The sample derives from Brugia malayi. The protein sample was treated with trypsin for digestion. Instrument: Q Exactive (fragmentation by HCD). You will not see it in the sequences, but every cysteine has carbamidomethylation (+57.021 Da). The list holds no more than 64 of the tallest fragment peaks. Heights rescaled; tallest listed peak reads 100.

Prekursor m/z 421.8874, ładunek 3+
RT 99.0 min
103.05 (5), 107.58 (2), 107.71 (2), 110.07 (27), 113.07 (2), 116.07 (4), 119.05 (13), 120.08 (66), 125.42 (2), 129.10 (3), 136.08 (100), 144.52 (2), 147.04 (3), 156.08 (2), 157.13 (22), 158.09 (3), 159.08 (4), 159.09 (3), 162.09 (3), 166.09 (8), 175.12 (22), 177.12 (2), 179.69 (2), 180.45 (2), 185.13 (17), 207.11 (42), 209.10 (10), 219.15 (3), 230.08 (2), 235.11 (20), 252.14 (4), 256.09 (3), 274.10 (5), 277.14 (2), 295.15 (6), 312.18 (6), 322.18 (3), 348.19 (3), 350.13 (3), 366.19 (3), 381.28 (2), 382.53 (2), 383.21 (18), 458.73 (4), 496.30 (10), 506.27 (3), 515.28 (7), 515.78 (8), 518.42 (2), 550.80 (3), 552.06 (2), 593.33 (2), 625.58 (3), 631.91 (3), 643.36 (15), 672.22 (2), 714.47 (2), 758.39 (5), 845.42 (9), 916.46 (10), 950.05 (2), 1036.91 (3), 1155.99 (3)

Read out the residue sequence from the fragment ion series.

A neutral mass of 1262.640 Da follows from the precursor at m/z 421.8874 with charge 3+.

The y ladder begins at 19.018 (water plus a proton) and is read from the C-terminus:
y1 175.12: +156.10 = R
y2 312.18: +137.06 = H
y3 383.21: +71.03 = A
y4 496.30: +113.09 = L/I
y5 643.36: +147.06 = F
y6 758.39: +115.03 = D
y7 845.42: +87.03 = S
y8 916.46: +71.04 = A
Interval from the last y ion to the full peptide (MH+): 347.19 = a gap (residues unknown)

b ladder from the N-terminus, baseline proton = 1.007:
b2 235.11: +234.10 = a gap that fits A + Y, or F + S, or H + P (order open)
b3 348.19: +113.08 = L/I

From these steps alone: {234.10}LASDFLAHR. L = Leu or Ile.

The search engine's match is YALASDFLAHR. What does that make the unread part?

YA accounts for the 234.10 gap (calc. 234.100).
Total: 1262.641 Da calculated, 1262.640 Da from the precursor.

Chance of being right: 99%
Marked peaks: 175.12 (y(1)), 312.18 (y(2)), 383.21 (y(3)), 496.30 (y(4)), 643.36 (y(5)), 322.18 (y(5)²⁺), 758.39 (y(6)), 845.42 (y(7)), 916.46 (y(8)), 458.73 (y(8)²⁺), 515.28 (y(9)²⁺), 550.80 (y(10)²⁺), 235.11 (b(2)), 348.19 (b(3)), 158.09 (y(1)-NH3), 295.15 (y(2)-NH3), 366.19 (y(3)-NH3), 506.27 (y(9)-H2O²⁺), 207.11 (a(2)), 157.13 (int. AL-CO), 159.08 (int. AS), 185.13 (int. AL), 209.10 (int. AH), 256.09 (int. ASD-H2O), 274.10 (int. ASD), 350.13 (int. SDF), 110.07 (imm H), 120.08 (imm F), 136.08 (imm Y), 515.78 (y(9)²⁺ iso1)